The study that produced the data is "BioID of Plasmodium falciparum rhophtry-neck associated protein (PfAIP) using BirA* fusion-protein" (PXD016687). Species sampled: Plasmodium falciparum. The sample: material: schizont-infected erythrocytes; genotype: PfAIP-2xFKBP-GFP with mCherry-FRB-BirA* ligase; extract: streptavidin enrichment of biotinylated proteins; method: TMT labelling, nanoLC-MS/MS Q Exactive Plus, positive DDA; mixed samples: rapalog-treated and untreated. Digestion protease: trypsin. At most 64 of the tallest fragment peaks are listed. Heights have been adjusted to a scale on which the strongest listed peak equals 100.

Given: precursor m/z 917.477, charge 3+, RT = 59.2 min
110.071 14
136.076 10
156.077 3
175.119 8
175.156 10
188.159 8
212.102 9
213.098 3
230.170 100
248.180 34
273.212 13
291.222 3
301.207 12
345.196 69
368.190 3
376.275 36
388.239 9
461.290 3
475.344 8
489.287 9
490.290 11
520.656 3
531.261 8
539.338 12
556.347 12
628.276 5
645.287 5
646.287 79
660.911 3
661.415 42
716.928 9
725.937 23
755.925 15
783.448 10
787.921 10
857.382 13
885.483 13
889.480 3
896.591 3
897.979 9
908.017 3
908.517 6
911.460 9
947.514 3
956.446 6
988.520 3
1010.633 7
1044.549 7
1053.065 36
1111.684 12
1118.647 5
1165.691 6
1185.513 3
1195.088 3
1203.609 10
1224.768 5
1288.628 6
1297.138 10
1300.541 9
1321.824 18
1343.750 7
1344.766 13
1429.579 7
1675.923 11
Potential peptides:
- [+229.1629]-N[+0.9840]GEDPNVNDDEPLTNK[+229.1629]YK[+229.1629] [very high, 99%]
Chemical formula: C110[13C]12H191N26[15N]3O42
Explained intensity: 69%
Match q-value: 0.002
Neutral mass: 2749.409 Da
Stretches of unproven order: G2-E3, P5-N6, N8-D9
Interpreted peaks:
376.28 y1+
539.34 y2+
896.59 y3+
1010.63 y4+
1111.68 y5+
556.35 y5++
1224.77 y6+
1321.82 y7+
661.42 y7++
725.94 y8++
783.45 y9++
897.98 y11++
947.51 y12++
1053.07 y14++
1203.61 y17++
345.20 b1+
531.26 b3+
646.29 b4+
857.38 b6+
956.45 b7+
1185.51 b9+
1300.54 b10+
1429.58 b11+
716.93 y8-H2O++
889.48 y11-NH3++
1044.55 y14-NH3++
1195.09 y17-NH3++
628.28 b4-H2O+
911.46 precursor-H2O+++
212.10 int PN
136.08 immonium Y
230.17 intact tag